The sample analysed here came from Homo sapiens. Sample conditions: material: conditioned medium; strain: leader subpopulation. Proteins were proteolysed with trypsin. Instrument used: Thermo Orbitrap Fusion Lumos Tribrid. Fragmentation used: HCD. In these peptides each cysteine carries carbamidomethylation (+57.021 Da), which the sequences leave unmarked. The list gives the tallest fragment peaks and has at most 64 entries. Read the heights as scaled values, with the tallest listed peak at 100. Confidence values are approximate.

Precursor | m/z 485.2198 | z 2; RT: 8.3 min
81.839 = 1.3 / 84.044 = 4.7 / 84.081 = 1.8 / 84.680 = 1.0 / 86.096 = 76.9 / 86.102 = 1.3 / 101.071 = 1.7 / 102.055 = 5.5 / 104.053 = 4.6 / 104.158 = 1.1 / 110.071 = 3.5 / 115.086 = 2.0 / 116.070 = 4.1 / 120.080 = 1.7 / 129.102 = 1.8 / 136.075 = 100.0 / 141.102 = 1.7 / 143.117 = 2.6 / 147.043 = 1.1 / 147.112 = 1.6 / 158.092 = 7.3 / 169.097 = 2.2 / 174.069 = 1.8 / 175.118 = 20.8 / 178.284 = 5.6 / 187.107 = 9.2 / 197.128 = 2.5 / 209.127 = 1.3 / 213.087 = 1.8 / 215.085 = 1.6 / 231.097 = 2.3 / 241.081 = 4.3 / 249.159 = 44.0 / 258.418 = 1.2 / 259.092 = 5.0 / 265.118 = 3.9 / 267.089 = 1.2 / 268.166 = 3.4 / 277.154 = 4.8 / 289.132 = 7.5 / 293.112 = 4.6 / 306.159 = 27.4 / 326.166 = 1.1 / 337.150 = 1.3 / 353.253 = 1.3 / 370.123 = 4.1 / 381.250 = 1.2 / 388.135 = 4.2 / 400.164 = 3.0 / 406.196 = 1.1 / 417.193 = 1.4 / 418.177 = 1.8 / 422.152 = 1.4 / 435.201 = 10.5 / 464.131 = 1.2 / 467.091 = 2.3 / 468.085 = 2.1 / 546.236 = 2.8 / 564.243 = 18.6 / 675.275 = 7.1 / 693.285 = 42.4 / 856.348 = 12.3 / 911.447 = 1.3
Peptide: LYEEEMR
Confidence: 99%
Modifications: none | Elemental formula: C41H64N10O15S | Calculated mass: 968.4273 Da | Precursor mass error: -2.4 ppm | Intensity explained: 85% | Protein's organism: Homo sapiens | Specificity: one end was not made by the enzyme
Identified fragments:
84.044	imm(E-H2O)
86.096	imm(L/I)
102.055	imm(E)
104.053	imm(M)
136.075	imm(Y)
158.092	y1-NH3
175.118	y1
231.097	internal-EE-CO
241.081	internal-EE-H2O
249.159	a2
259.092	internal-EE
265.118	internal-YE-CO
277.154	b2
289.132	y2-NH3
293.112	internal-YE
306.159	y2
370.123	internal-EEE-H2O
388.135	internal-EEE
406.196	b3
417.193	y3-H2O
418.177	y3-NH3
422.152	internal-YEE
435.201	y3
546.236	y4-H2O
564.243	y4
675.275	y5-H2O
693.285	y5
856.348	y6